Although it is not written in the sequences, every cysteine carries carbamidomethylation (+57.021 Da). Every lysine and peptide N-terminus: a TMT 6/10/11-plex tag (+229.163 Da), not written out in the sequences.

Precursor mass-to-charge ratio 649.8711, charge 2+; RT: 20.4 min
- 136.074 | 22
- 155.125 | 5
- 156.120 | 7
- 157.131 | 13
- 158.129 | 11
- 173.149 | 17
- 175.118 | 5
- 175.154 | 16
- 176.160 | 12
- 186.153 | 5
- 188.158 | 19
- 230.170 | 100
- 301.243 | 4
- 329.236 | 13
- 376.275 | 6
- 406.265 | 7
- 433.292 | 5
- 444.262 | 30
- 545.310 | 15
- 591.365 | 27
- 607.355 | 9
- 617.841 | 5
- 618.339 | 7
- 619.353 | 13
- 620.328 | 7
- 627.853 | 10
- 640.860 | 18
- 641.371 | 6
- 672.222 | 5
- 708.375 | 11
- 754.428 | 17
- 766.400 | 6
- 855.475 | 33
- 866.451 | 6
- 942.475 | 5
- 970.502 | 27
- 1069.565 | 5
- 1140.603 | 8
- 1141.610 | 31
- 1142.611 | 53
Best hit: VDTYGTGK (prob. 0.99)
Formula: C52[13C]8H97N11[15N]2O18; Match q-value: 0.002; Protein: S-adenosylmethionine synthase (HaLaN_07458, A0A699YPH6); Measured neutral mass: 1297.728 Da; Order not fixed by the main ion series: G5-T6
Ion assignments:
  230.170 whole tag
  855.475 y6
  444.262 b2
  591.365 y4
  970.502 y7
  136.074 imm(Y)
  640.860 precursor-H2O++
  754.428 y5
  545.310 b3
  329.236 b1
  708.375 b4
  376.275 y1
  866.451 b6
  433.292 y2
  301.243 a1

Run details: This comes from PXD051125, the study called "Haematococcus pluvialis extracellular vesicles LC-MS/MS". Sample conditions: organism: Haematococcus pluvialis; material: extracellular vesicles from culture medium; treatment: high light (350 µmol/m2/s) and sodium acetate (45 mM) stress; extract: exosome protein extraction kit, tryptic peptides; method: TMT labelling, HPLC fractionation, LC-MS/MS. Digested with trypsin.